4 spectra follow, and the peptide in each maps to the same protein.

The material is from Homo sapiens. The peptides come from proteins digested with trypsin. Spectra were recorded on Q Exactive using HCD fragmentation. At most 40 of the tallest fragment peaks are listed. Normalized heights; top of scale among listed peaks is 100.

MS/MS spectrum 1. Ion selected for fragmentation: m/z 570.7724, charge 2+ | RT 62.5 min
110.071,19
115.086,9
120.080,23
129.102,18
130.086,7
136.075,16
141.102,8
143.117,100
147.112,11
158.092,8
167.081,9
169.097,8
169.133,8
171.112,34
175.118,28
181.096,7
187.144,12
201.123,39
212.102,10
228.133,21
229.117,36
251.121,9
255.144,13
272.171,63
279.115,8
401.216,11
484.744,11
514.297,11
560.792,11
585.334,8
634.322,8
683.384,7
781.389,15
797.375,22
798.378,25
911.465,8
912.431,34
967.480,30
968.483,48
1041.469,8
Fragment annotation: 147.112: y1, 634.322: y5, 781.389: y6, 912.431: y7, 1041.469: y8, 229.117: b2, 129.102: y1-H2O, 130.086: y1-NH3, 201.123: a2, 120.080: F immonium
Assignment: VEMFMNIEK
Reliability: very strong

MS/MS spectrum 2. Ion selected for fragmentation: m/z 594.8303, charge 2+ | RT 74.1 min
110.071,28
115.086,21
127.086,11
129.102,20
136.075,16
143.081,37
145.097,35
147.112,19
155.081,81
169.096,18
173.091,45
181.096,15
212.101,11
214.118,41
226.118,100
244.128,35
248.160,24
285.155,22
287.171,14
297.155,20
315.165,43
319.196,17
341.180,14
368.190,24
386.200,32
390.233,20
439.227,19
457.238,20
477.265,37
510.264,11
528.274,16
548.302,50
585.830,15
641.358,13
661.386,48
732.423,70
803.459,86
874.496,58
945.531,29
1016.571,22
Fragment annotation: 147.112: y1, 248.160: y2, 319.196: y3, 390.233: y4, 477.265: y5, 548.302: y6, 661.386: y7, 732.423: y8, 803.459: y9, 874.496: y10, 945.531: y11, 1016.571: y12, 173.091: b2, 244.128: b3, 315.165: b4, 386.200: b5, 457.238: b6, 528.274: b7, 641.358: b8, 129.102: y1-H2O, 155.081: b2-H2O, 226.118: b3-H2O, 297.155: b4-H2O, 368.190: b5-H2O, 439.227: b6-H2O, 510.264: b7-H2O, 145.097: a2, 287.171: a4, 585.830: precursor-H2O^2, 115.086: internal-AA-CO, 143.081: internal-AA, 214.118: internal-AAA, 285.155: internal-AAAA
Assignment: ATAAAAALASAATK
Reliability: very strong

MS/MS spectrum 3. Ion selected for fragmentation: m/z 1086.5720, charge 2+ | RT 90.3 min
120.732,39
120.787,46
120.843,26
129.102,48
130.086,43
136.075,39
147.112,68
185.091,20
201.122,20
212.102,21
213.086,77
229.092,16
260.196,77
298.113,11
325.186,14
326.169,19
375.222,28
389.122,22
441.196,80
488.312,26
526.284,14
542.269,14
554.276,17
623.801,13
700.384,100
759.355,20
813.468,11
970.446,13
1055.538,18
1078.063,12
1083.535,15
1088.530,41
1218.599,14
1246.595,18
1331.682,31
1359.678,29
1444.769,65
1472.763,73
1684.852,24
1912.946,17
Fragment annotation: 147.112: y1, 260.196: y2, 375.222: y3, 700.384: y6, 813.468: y7, 229.092: b2, 389.122: b3, 759.355: b6, 970.446: b8, 1083.535: b9, 542.269: b9^2, 1246.595: b10, 623.801: b10^2, 1359.678: b11, 1472.763: b12, 1684.852: b14, 1912.946: b16, 129.102: y1-H2O, 130.086: y1-NH3, 1055.538: a9, 1218.599: a10, 1331.682: a11, 1444.769: a12, 1078.063: precursor-NH3^2, 185.091: internal-PD-CO, 212.102: internal-PN, 213.086: internal-PD, 325.186: internal-PNI, 326.169: internal-IPD, 441.196: internal-PDID, 554.276: internal-PDIDL, 136.075: Y immonium
Assignment: NNC[+57.0215]LTRPNIYLIPDIDLK
Reliability: very strong

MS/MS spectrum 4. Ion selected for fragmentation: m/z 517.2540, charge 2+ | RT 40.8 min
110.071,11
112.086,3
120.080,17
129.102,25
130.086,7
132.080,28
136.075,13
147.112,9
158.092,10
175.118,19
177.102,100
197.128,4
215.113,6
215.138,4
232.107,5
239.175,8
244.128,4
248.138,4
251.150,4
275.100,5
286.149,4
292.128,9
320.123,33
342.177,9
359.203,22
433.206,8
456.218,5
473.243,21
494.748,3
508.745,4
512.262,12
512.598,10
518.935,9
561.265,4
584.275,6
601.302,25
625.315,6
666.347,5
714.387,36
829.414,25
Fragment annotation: 175.118: y1, 359.203: y3, 473.243: y4, 601.302: y5, 714.387: y6, 829.414: y7, 320.123: b2, 433.206: b3, 561.265: b4, 158.092: y1-NH3, 342.177: y3-NH3, 456.218: y4-NH3, 584.275: y5-NH3, 177.102: a1, 292.128: a2, 508.745: precursor-NH3^2, 112.086: R-NH3 immonium, 120.080: F immonium
Assignment: [+57.0215]-FDLQNPSR
Reliability: strong

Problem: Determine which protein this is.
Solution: SWI/SNF complex subunit SMARCC1 (SMARCC1, Q92922).

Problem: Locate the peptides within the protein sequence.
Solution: FDLQNPSR (137-144), VEMFMNIEK (149-157), NNCLTRPNIYLIPDIDLK (162-179), ATAAAAALASAATK (867-880).

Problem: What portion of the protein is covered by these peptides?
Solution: Residue count: 49 covered of 1105 total (4%).